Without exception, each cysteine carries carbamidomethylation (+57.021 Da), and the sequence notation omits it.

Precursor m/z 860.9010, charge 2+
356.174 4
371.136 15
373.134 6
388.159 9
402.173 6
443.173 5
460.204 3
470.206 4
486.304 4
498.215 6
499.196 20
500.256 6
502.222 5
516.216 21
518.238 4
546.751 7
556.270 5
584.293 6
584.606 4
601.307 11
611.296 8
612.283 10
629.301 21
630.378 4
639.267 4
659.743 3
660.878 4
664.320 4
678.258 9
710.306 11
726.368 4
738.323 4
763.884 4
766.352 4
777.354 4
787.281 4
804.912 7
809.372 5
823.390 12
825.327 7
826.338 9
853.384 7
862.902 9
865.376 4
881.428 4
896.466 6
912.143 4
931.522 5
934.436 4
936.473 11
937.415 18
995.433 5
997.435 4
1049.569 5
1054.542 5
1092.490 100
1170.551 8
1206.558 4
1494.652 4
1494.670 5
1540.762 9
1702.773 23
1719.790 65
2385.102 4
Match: QVCQLPGLFCYAQH
Confidence: 99%
Modified residues: only the fixed ones
Precursor error: +0.8 ppm
Share of listed intensity explained: 45%
From protein: Mitochondrial carrier homolog 2 (Mtch2, Q791V5)
Position in protein: 47-60
Precursor neutral mass: 1719.787 Da
Order not shown by the fragments: Q1-C3, G7-L8, Y11-H14
Peak annotations: 371.136 [b3-NH3+]; 388.159 [b3+]; 498.215 [y8++]; 499.196 [b4-NH3+]; 516.216 [b4+]; 518.238 [y4+]; 546.751 [y9++]; 601.307 [a5+]; 611.296 [b5-H2O+]; 612.283 [b5-NH3+]; 629.301 [b5+]; 678.258 [y5+]; 726.368 [b6+]; 738.323 [int PGLFCY]; 766.352 [b7-NH3+]; 825.327 [y6+]; 896.466 [b8+]; 995.433 [y8+]; 1092.490 [y9+]

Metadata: Sample from Mus musculus. The sample: material: sperm from caudal epididymis; time: 8 weeks old; multiplexed genotypes: Tmem232 knockout and wild type. Peptides were generated by digestion with trypsin. The instrument was timsTOF Pro. Note that fragments of known charge are reported as if singly charged.